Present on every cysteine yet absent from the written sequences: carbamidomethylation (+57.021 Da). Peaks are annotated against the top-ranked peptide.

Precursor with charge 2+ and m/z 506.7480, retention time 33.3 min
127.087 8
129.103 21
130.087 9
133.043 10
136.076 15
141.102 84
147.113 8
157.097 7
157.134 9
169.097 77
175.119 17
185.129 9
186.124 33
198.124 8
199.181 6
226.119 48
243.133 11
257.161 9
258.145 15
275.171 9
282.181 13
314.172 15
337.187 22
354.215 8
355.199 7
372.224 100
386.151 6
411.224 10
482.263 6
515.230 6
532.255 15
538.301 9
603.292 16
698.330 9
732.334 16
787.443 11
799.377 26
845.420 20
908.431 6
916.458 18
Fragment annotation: 175.119 -> y1+ +R; 538.301 -> y4+ +YLS; 698.330 -> y5+ +C; 799.377 -> y6+ +T; 186.124 -> a2+; 133.043 -> immonium C(cam); 136.076 -> immonium Y
Peptide: NVTCYLSR
Confidence: high, 90%
Modifications: only the fixed ones | Calculated monoisotopic mass: 1011.4808 Da | Precursor mass error: +0.7 ppm | Intensity explained: 16% | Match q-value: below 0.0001 | Protein: Protein CreA (creA, B4EY54) | Location: 53-60 | Precursor neutral mass: 1011.481 Da | Stretches of unproven order: N1-V2, Y5-S7

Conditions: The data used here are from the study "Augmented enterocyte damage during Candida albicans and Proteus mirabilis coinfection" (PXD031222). Species in the dataset: Candida albicans and Proteus mirabilis HI4320. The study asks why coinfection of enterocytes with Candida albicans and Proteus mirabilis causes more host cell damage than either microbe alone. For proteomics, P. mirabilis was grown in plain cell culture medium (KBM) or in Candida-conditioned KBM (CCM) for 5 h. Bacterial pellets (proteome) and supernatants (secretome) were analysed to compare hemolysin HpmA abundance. Conditions of this sample: strain: HI4320; medium: KBM cell culture medium; treatment: none (unconditioned medium); time: 5 h. The proteins had been digested by trypsin. What were the spectra measured on? Q Exactive HF.